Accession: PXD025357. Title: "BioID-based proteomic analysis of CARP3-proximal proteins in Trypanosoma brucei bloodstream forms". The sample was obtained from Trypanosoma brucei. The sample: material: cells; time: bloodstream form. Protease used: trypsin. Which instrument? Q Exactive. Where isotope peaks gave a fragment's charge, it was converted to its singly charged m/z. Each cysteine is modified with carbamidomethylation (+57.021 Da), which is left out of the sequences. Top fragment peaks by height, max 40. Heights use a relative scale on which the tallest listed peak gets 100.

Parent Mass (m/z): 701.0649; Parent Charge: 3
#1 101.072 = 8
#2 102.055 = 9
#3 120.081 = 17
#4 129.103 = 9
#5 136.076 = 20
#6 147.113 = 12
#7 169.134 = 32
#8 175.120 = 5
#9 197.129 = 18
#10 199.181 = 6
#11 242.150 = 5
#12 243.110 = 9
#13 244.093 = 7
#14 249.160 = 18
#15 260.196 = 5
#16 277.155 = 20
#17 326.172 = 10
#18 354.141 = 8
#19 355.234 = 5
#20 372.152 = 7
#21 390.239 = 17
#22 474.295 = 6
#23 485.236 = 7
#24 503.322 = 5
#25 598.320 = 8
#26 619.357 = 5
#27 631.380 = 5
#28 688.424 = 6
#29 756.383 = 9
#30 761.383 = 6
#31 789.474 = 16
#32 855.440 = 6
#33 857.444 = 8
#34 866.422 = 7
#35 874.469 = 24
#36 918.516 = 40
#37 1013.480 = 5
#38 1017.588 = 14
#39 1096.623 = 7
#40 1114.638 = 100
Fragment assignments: 147.113 -> y1; 260.196 -> y2; 474.295 -> y4; 688.424 -> y6; 789.474 -> y7; 918.516 -> y8; 1017.588 -> y9; 1114.638 -> y10; 277.155 -> b2; 390.239 -> b3; 503.322 -> b4; 631.380 -> b5; 874.469 -> b7; 129.103 -> y1-H2O; 1096.623 -> y10-H2O; 857.444 -> b7-NH3; 249.160 -> a2; 169.134 -> internal-PV-CO; 197.129 -> internal-PV; 242.150 -> internal-LQ; 243.110 -> internal-QN; 244.093 -> internal-NE; 326.172 -> internal-PVE; 354.141 -> internal-QNE-H2O; 355.234 -> internal-ILQ; 372.152 -> internal-QNE; 485.236 -> internal-LQNE; 101.072 -> immonium Q; 102.055 -> immonium E; 136.076 -> immonium Y
Leading candidate: YIILQNEIPVETTLDVLK (0.99)
Modifications: none
Monoisotopic mass: 2100.1718 Da
Explained intensity: 86%
Bonds covered: 13 of 17
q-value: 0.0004
Protein: Ribokinase (Tb11.03.0090, Q387E8)
Protein positions: 154-171
Taxon: Trypanosoma brucei